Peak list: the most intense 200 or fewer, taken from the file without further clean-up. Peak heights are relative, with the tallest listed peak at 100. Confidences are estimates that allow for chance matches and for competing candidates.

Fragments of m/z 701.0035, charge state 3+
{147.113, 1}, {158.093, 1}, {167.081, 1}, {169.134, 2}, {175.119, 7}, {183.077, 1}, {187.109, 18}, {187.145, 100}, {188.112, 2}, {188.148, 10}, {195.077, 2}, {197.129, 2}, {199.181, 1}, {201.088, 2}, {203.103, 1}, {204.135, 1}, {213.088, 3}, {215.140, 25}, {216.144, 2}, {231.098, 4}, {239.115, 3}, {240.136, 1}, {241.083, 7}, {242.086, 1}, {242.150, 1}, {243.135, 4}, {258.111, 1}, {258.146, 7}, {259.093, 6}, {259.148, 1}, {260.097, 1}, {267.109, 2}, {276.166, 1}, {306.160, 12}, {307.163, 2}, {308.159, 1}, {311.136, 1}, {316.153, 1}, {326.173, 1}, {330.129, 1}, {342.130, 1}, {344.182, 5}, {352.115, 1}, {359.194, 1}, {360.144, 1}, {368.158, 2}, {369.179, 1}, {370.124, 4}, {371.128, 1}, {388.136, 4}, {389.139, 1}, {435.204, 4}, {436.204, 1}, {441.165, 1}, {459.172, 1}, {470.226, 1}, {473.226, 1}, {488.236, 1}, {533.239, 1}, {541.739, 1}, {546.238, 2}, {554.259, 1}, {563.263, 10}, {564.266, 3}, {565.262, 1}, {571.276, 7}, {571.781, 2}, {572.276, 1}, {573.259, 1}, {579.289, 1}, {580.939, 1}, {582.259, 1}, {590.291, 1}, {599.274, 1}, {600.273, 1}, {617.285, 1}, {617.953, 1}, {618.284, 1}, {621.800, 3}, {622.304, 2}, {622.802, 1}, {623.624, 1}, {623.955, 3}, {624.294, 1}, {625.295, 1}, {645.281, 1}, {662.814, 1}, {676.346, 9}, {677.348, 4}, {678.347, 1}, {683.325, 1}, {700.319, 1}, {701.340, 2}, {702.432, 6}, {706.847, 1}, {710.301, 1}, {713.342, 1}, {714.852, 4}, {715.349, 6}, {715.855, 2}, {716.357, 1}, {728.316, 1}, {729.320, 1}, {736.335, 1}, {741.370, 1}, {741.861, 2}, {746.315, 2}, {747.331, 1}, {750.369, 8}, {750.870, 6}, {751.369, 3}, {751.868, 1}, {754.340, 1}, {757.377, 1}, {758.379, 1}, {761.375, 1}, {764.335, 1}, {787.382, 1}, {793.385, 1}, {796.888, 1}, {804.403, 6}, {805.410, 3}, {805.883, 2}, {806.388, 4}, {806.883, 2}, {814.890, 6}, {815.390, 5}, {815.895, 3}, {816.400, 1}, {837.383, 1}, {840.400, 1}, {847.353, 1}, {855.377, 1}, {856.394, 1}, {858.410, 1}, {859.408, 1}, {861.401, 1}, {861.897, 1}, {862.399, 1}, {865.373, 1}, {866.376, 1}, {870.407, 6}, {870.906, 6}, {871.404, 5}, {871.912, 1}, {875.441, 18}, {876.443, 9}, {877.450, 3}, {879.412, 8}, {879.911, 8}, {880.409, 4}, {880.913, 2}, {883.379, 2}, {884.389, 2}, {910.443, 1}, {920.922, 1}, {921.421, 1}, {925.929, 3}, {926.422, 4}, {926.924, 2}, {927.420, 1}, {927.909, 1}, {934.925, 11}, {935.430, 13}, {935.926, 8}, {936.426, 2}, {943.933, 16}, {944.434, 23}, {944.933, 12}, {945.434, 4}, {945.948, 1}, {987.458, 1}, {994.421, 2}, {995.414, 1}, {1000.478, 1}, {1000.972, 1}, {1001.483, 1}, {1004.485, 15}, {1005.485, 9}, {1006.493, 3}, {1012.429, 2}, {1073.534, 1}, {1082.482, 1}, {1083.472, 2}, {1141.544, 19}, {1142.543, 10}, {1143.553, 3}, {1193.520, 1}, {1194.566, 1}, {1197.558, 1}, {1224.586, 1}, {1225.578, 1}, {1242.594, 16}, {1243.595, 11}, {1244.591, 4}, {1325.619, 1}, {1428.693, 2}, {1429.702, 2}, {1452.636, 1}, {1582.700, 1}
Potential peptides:
* TLEEEAK[Carboxymethyl]THEAQIQEMR [0.75]
Marked peaks: 158.09 y(1)-NH3, 175.12 y(1), 183.08 EA-H2O internal, 187.15 a(2), 188.15 a(2) isotope, 197.13 b(2)-H2O, 201.09 EA internal, 215.14 b(2), 216.14 b(2) isotope, 231.10 EE-CO internal, 239.12 TH internal, 241.08 EE-H2O internal, 242.09 EE-H2O internal isotope, 242.15 QI internal, 243.14 LE internal, 258.11 QE internal, 258.15 AK[Carboxymethyl] internal, 259.09 EE internal, 259.15 AK[Carboxymethyl] internal isotope, 260.10 EE internal isotope, 267.11 HE internal, 306.16 y(2), 307.16 y(2) isotope, 326.17 b(3)-H2O, 330.13 EEA internal, 344.18 b(3), 359.19 AK[Carboxymethyl]T internal, 368.16 THE internal, 370.12 EEE-H2O internal, 371.13 EEE-H2O internal isotope, 388.14 EEE internal, 389.14 EEE internal isotope, 435.20 y(3), 436.20 y(3) isotope, 459.17 EEEA internal, 473.23 b(4), 488.24 EAK[Carboxymethyl]T internal, 546.24 y(4)-NH3, 554.26 K[Carboxymethyl]THE internal, 563.26 y(4), 564.27 y(4) isotope, 571.28 y(9)++, 571.78 y(9)++ isotope, 621.80 y(10)++, 622.30 y(10)++ isotope, 622.80 y(10)++ 2nd isotope, 676.35 y(5), 677.35 y(5) isotope, 678.35 y(5) 2nd isotope, 714.85 y(11)++, 715.35 y(11)++ isotope, 715.86 y(11)++ 2nd isotope, 716.36 y(11)++ 3rd isotope, 741.37 y(12)-H2O++, 741.86 y(12)-NH3++, 750.37 y(12)++, 750.87 y(12)++ isotope, 751.37 y(12)++ 2nd isotope, 751.87 y(12)++ 3rd isotope, 787.38 y(6)-NH3, 804.40 y(6), 805.41 y(6) isotope, 805.88 y(13)-H2O++, 806.39 y(13)-H2O++ isotope, 806.88 y(13)-H2O++ 2nd isotope, 814.89 y(13)++, 815.39 y(13)++ isotope, 815.90 y(13)++ 2nd isotope, 816.40 y(13)++ 3rd isotope, 858.41 y(7)-NH3, 859.41 y(7)-NH3 isotope, 870.41 y(14)-H2O++, 870.91 y(14)-H2O++ isotope, 871.40 y(14)-H2O++ 2nd isotope, 871.91 y(14)-H2O++ 3rd isotope, 875.44 y(7), 876.44 y(7) isotope, 877.45 y(7) 2nd isotope, 879.41 y(14)++, 879.91 y(14)++ isotope, 880.41 y(14)++ 2nd isotope, 880.91 y(14)++ 3rd isotope, 934.93 y(15)-H2O++, 935.43 y(15)-H2O++ isotope, 935.93 y(15)-H2O++ 2nd isotope, 936.43 y(15)-H2O++ 3rd isotope, 943.93 y(15)++, 944.43 y(15)++ isotope, 944.93 y(15)++ 2nd isotope, 945.43 y(15)++ 3rd isotope, 987.46 y(8)-NH3, 1000.48 y(16)++, 1000.97 y(16)++ isotope, 1004.49 y(8), 1005.49 y(8) isotope, 1006.49 y(8) 2nd isotope, 1141.54 y(9), 1142.54 y(9) isotope, 1143.55 y(9) 2nd isotope, 1224.59 y(10)-H2O, 1225.58 y(10)-H2O isotope, 1242.59 y(10), 1243.60 y(10) isotope, 1244.59 y(10) 2nd isotope, 1428.69 y(11), 1429.70 y(11) isotope

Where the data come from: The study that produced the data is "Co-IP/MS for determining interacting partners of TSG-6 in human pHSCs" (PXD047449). The sample was obtained from Homo sapiens. Sample details: material: primary hepatic stellate cells; treatment: vehicle (PBS); time: 1 h; extract: anti-His tag co-immunoprecipitation. Peptides were produced with trypsin as the protease. Spectra from Orbitrap Fusion, fragmentation method HCD.